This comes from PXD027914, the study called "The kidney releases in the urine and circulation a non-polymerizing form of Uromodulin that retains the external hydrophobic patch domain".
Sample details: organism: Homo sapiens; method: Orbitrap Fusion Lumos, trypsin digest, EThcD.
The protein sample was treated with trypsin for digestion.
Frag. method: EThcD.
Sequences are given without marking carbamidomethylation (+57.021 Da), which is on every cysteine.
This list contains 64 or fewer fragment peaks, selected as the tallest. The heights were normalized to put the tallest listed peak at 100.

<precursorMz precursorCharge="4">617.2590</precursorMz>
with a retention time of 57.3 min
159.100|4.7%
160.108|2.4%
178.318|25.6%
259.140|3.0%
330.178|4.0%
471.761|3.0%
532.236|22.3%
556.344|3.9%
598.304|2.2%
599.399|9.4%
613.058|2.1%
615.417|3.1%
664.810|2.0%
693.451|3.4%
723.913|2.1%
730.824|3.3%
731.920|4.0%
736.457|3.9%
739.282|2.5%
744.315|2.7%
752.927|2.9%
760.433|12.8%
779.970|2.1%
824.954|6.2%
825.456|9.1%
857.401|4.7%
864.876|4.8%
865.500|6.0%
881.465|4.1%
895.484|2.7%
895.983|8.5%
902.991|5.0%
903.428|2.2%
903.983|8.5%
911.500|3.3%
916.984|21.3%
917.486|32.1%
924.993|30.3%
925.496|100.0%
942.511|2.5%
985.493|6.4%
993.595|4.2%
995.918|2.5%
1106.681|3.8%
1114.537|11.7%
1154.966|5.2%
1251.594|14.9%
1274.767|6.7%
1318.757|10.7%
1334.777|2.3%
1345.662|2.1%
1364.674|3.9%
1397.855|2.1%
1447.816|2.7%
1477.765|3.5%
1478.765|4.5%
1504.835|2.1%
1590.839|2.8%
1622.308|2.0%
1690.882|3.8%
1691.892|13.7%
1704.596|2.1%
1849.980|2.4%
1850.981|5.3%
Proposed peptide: LMQEHQTMMQQGMHMMNGM[Oxidation]R
Match confidence: about even, 45%
Other candidates: LMQEHQTMMQQGMHM[Oxidation]MNGMR, less likely, 5%; LMQEHQTMMQQGMHMM[Oxidation]NGMR, less likely, 5%; something unlisted, about even, 45%
Precursor neutral mass: 2465.007 Da
Identified fragments for the first candidate: 159.100 = z1; 730.824 = c12++; 739.282 = z6; 864.876 = c14++; 995.918 = c16++; 1154.966 = c19++